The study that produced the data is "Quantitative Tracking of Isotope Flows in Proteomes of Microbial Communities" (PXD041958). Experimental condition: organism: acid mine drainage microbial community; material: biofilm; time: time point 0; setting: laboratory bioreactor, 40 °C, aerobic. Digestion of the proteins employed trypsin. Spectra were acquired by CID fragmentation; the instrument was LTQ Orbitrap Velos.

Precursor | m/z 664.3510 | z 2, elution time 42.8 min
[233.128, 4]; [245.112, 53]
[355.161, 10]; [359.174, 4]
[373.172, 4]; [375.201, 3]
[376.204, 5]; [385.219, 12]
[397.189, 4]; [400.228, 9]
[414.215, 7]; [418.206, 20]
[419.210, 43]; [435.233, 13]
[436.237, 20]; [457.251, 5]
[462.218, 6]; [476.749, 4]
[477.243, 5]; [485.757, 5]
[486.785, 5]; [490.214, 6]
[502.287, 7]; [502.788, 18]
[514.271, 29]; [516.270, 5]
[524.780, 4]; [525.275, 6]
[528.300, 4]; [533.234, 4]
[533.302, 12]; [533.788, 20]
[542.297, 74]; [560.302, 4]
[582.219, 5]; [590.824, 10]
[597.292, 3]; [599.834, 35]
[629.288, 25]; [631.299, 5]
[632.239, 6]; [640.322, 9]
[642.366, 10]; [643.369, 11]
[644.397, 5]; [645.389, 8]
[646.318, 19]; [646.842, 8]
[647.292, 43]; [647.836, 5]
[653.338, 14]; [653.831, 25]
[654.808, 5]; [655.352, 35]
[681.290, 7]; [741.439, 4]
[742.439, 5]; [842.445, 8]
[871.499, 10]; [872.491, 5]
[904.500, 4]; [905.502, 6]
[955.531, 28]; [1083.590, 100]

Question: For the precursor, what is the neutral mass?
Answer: The m/z less the proton mass (1.00728), all multiplied by 2, is 1326.687 Da.

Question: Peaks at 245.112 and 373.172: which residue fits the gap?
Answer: They sit 128.060 apart, and that matches glutamine (Q) (residue mass 128.059).

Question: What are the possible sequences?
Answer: RKDGSLGQIQPE (confident, 99%)

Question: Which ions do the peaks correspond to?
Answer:
b10	1083.59
b10^2	542.30
y2	245.11
b9	955.53
b10-NH3^2	533.79
y3-H2O	355.16
b11^2	590.82
b3	400.23
b8	842.45
b4	457.25
y3	373.17
y5-NH3	597.29